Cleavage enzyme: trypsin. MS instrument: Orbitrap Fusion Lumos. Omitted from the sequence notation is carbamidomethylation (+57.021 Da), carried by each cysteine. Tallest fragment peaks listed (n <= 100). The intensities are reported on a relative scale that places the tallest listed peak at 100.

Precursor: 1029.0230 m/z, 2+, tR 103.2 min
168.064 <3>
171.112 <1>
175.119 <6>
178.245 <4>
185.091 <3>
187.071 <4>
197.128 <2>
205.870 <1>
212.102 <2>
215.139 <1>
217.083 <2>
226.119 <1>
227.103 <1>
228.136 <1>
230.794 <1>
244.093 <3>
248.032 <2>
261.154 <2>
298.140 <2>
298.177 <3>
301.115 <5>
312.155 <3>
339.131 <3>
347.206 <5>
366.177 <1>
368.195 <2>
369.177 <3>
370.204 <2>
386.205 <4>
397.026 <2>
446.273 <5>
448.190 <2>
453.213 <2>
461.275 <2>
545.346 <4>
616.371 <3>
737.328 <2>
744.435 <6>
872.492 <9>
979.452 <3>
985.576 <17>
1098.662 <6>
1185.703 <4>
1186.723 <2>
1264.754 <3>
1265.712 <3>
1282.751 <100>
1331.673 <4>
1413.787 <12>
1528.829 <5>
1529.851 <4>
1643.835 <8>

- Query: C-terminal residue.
  Arginine, symbol R.

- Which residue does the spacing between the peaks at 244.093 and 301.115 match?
  The gap is 57.022, which matches glycine (G), residue mass 57.021.

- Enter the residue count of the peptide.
  20 amino acid residues.

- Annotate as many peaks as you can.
  171.112 GI internal
175.119 y1
185.091 PS internal
187.071 GE internal
244.093 b3
298.177 PSI internal
301.115 b4
347.206 y3
446.273 y4
545.346 y5
616.371 y6
744.435 y7
872.492 y8
985.576 y9
1098.662 y10
1185.703 y11
1264.754 y12-H2O
1265.712 y12-NH3
1282.751 y12
1413.787 y13
1528.829 y14
1643.835 y15

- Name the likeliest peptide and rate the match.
  GGEGIDDMPSILQQAVVATR
Confidence in the match: 0.99
Other candidates: none

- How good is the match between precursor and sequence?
  Referenced to the computed m/z of 1029.0202, the error is +2.7 ppm.

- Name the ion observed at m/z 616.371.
  The identity of the m/z 616.371 peak is y6: the last 6 residues (AVVATR), charge 1+.

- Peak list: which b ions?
  b3 and b4.